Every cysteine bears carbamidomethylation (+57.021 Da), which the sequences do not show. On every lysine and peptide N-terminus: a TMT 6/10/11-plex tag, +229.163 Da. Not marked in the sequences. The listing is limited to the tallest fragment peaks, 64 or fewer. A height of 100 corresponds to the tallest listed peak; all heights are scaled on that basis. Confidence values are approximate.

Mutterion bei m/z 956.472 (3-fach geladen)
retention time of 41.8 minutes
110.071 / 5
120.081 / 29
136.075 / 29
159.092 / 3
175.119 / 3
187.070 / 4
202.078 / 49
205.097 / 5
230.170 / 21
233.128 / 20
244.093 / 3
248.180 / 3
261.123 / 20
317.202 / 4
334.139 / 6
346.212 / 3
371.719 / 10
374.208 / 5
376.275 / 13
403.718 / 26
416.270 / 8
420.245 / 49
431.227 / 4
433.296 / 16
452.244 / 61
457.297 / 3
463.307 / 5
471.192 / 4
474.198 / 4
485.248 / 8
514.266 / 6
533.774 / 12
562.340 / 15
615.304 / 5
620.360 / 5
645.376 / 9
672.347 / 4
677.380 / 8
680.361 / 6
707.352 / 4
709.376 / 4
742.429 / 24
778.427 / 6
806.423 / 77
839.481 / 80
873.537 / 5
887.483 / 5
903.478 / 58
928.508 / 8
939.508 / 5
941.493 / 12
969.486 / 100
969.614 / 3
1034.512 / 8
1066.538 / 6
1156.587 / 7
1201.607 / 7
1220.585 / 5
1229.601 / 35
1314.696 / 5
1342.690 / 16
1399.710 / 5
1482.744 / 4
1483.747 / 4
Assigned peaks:
y1+ +K: 376.275
y2+ +G: 433.296
y3+ +E: 562.340
y4+ +M[Oxidation]: 709.376
y5++ +P: 403.718
y6+ +P: 903.478
y6++: 452.244
y7+ +M: 1034.512
y9+ +GE: 1220.585
b1+ +S: 317.202
b2+ +V: 416.270
b4+ +FG: 620.360
b5+ +G: 677.380
b6+ +E: 806.423
b7+ +Y: 969.486
b8+ +P: 1066.538
b9+ +Y: 1229.601
b10+ +I: 1342.690
b11+ +G: 1399.710
y4-CH4SO+: 645.376
y5-CH4SO+: 742.429
y5-CH4SO++: 371.719
y6-CH4SO+: 839.481
y6-CH4SO++: 420.245
y9-CH4SO+: 1156.587
b12-H2O+: 1482.744
a6+: 778.427
a7+: 941.493
a9+: 1201.607
a10+: 1314.696
internal GE: 187.070
internal FG: 205.097
internal YP-CO: 233.128
internal GGE: 244.093
internal YP: 261.123
internal FGE: 334.139
internal PYI: 374.208
internal PYIG: 431.227
internal PPM[Oxidation]E: 471.192
imm(F): 120.081
imm(Y): 136.075
whole tag: 230.170
b12-H2O+ isotope: 1483.747
Likeliest peptide: SVFGGEYPYIGTFGEMPPM[Oxidation]EGK (confident)
Elemental formula: C126[13C]8H197N25[15N]2O38S2
Calculated mass: 2866.3963 Da
Cleavages seen: 18 of 21
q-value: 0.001
Residues the ladder does not order: F3-G4, T12-F13, G14-E15

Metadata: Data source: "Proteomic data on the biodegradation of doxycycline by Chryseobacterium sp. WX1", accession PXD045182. Sample source (organism): Chryseobacterium sp. P567. Conditions of this sample: strain: WX1; material: cells; time: 24 h; medium: doxycycline degradation medium. The peptides come from proteins digested with trypsin. Fragmentation was carried out by HCD, with Orbitrap Exploris 480 as the instrument.